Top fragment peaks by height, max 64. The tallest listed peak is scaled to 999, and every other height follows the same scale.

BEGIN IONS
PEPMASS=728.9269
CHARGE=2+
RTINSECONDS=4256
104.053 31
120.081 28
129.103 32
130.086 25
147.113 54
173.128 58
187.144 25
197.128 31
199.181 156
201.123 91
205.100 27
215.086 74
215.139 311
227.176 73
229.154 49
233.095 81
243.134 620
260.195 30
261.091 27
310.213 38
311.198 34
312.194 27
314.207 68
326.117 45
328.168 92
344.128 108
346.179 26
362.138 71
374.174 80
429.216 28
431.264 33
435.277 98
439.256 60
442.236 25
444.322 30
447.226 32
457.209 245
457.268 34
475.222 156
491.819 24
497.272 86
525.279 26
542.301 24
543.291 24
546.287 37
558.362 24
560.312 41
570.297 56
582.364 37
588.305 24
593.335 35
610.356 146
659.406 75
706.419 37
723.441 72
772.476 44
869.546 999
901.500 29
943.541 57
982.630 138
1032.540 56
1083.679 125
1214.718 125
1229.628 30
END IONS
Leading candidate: IEMTLPLTNALIK
Probability correct: 99%
Elemental formula: C66H117N15O19S
Calculated mass: 1455.8371 Da
Precursor error: +1.5 ppm
Backbone bonds with an ion: 9 of 12
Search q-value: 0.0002
From protein: Sorbitol dehydrogenase (PSYICH_LOCUS7448, A0A9P0CUC1)
Location: 277-289
Protein's organism: Psylliodes chrysocephalus
Ion assignments:
y8	869.55
b2	243.13
a2	215.14
b4-H2O	457.21
LI-CO internal	199.18
b4	475.22
PLTNAL internal	610.36
y9	982.63
y11	1214.72
y10	1083.68
EMT-H2O internal	344.13
y8++	435.28
PLTNA internal	497.27
MT internal	233.10
b3	374.17
y6	659.41
MT-H2O internal	215.09
LI internal	227.18
EMT internal	362.14
b5-H2O	570.30
y1	147.11
a5	560.31
y1-H2O	129.10
a4	447.23
Imm-M	104.05
y4	444.32
y2	260.20
MT-CO internal	205.10
TLP internal	312.19
EM internal	261.09
a3	346.18
y1-NH3	130.09
y5	558.36
b5	588.31
y9++	491.82

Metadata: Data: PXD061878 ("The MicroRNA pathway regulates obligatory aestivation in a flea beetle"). The biological material was derived from Psylliodes chrysocephalus. Sample conditions: material: whole body, adult females (pool of 4). Peptides were generated by digestion with trypsin. Instrument: Q Exactive; fragmentation: HCD.